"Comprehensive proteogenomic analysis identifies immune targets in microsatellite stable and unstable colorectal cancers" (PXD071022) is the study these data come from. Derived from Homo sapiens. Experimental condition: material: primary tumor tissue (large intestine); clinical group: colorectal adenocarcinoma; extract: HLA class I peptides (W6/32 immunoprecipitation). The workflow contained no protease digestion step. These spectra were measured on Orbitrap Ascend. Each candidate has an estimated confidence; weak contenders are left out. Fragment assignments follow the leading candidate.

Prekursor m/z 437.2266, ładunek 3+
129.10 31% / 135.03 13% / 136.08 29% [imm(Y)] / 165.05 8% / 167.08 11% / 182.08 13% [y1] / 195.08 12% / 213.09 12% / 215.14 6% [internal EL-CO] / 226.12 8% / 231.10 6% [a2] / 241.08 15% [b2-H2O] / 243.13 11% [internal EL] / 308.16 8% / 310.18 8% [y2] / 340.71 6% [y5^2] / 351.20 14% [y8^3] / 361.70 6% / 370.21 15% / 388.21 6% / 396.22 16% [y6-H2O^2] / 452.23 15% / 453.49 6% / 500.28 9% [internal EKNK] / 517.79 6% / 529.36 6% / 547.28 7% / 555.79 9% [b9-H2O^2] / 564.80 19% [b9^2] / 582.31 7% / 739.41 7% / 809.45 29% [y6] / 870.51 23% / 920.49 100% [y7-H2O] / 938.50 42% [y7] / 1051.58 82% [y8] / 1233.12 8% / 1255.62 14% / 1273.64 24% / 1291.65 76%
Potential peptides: {"EELEEKNKKY": "99%"}
Modified residues: none; Formula: C57H92N14O21; Theoretical neutral mass: 1308.6561 Da; Precursor mass error: +1.4 ppm; Intensity explained: 56%; Bond coverage: 6 of 9; Organism: Homo sapiens; Precursor neutral mass: 1308.658 Da